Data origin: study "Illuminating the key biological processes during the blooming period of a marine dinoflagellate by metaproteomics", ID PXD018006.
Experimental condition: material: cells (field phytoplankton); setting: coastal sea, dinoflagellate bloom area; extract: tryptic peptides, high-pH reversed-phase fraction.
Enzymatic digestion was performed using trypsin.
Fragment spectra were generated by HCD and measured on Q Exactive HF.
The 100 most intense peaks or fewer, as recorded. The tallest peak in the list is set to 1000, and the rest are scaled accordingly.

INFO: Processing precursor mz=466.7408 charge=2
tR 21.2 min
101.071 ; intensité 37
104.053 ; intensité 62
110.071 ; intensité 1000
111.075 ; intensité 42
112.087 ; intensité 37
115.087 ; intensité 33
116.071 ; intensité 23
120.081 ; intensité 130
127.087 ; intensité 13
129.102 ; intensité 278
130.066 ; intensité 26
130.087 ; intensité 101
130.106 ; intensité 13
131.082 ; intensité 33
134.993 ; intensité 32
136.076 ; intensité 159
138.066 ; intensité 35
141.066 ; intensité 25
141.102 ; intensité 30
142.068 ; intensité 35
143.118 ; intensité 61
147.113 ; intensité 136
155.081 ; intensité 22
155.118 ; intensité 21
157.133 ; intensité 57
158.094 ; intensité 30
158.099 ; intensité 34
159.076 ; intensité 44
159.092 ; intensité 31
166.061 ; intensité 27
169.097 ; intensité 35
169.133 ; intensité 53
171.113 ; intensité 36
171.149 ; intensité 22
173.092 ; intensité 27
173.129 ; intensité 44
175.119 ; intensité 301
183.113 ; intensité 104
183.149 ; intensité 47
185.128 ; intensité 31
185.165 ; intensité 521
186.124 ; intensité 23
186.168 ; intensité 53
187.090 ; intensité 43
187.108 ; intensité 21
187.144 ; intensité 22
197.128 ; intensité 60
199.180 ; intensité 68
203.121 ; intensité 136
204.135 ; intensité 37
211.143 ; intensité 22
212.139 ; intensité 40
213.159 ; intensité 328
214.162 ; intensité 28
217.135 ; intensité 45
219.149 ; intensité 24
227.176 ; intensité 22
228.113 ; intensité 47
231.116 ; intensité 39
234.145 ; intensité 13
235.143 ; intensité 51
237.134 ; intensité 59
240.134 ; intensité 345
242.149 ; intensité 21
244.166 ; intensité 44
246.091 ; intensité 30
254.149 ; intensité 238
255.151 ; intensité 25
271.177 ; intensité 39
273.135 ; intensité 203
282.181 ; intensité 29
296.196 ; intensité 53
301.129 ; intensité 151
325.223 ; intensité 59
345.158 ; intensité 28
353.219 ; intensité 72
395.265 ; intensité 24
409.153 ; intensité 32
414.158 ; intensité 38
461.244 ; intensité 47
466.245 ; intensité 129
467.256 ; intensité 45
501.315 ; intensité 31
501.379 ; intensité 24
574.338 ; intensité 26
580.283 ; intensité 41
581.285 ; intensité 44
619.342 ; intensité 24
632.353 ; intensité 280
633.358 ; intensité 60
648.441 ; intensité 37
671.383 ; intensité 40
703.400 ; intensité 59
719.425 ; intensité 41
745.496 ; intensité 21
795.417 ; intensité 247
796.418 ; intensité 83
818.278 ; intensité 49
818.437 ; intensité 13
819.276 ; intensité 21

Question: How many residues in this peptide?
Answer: A total of 7 residues.

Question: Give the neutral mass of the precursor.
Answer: 931.467 Da, obtained as 2 × (m/z − 1.00728).

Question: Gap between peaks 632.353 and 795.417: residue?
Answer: gap=163.064; residue=tyrosine (Y); residue mass=163.063

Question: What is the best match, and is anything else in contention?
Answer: HYMNVLR
Conf.: 98%

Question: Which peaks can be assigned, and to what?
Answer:
mz,ion
104.053,imm. M
110.071,imm. H
111.075,imm. H isotope
112.087,imm. R-NH3
136.076,imm. Y
158.094,y1-NH3+
175.119,y1+
271.177,y2-NH3+
273.135,a2+
301.129,b2+
345.158,int(MNV)
409.153,int(YMN)
414.158,b3-H2O+
501.315,y4+
632.353,y5+
633.358,y5+ isotope
795.417,y6+
796.418,y6+ isotope

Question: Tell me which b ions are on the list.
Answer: b2.

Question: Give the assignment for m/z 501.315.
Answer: Ion: y4+. m/z: 501.315. Corresponds to the last 4 residues (NVLR), charge 1+.